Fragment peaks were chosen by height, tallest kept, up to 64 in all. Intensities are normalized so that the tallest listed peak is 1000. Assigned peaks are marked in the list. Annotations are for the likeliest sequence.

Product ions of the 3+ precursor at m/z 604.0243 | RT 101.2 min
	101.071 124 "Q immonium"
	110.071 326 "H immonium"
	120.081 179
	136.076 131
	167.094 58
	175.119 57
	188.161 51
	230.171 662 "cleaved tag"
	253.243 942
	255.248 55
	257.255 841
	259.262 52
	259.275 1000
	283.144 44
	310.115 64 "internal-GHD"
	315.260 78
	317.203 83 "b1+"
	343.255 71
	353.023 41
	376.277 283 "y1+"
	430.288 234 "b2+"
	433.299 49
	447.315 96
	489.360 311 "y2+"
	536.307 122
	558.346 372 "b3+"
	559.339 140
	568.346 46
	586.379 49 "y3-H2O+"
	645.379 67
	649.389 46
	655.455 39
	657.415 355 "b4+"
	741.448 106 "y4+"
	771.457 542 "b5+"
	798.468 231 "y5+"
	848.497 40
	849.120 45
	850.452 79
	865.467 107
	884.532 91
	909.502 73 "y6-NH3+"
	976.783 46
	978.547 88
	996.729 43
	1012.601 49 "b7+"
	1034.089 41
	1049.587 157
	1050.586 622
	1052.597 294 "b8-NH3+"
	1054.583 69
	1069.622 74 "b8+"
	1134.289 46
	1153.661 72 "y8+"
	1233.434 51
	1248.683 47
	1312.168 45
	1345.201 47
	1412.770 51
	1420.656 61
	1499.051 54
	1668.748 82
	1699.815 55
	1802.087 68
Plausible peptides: {"(tmt)-SIQVNLQGHDIK(tmt)": 0.99}
Elemental formula: C74[13C]8H138N20[15N]2O23 | Calculated monoisotopic mass: 1809.0514 Da | Error: -0.2 ppm | Order not shown by the fragments: L6-Q7, H9-D10

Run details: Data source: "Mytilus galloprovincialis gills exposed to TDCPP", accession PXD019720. The specimen is from Mytilus galloprovincialis. Experimental condition: run type: fraction series; material: gills; mixed conditions: control, solvent control (acetone) and TDCPP 10 µg/L at 7 and 28 days; extract: high pH reversed-phase peptide fraction; fraction: fraction 5. Peptides were generated by digestion with trypsin. Acquisition was done on LTQ Orbitrap Elite.